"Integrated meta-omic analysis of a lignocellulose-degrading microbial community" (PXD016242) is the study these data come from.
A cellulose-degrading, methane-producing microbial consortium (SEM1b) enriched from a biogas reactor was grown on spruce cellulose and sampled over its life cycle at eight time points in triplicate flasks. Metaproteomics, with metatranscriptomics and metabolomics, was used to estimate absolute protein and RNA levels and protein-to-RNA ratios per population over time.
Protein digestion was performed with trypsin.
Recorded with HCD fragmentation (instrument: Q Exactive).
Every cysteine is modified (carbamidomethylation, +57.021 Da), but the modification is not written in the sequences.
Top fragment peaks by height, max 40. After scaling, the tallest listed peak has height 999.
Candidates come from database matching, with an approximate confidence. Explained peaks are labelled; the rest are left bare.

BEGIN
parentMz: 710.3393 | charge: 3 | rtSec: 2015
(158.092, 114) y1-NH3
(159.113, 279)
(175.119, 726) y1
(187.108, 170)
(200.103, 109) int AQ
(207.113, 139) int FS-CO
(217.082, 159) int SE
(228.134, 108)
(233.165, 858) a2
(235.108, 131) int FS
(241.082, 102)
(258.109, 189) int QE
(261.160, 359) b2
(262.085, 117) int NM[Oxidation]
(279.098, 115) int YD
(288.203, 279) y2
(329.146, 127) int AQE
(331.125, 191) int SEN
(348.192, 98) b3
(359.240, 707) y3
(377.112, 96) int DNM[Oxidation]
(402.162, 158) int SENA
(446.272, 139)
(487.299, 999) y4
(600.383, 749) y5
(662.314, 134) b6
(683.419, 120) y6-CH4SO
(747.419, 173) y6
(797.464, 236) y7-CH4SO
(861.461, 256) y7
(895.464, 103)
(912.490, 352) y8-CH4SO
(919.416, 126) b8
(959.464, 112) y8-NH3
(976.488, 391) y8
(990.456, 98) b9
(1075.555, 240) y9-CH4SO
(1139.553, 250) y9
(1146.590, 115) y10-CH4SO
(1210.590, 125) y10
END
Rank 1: LFSENAQEAYDNM[Oxidation]IQAIR (very high)
Modified residues: oxidation on M13 | Calculated mass: 2127.9895 Da | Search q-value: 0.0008 | Taxon: Tepidanaerobacter acetatoxydans | Neutral mass: 2127.996 Da | Termini: one end was not made by the enzyme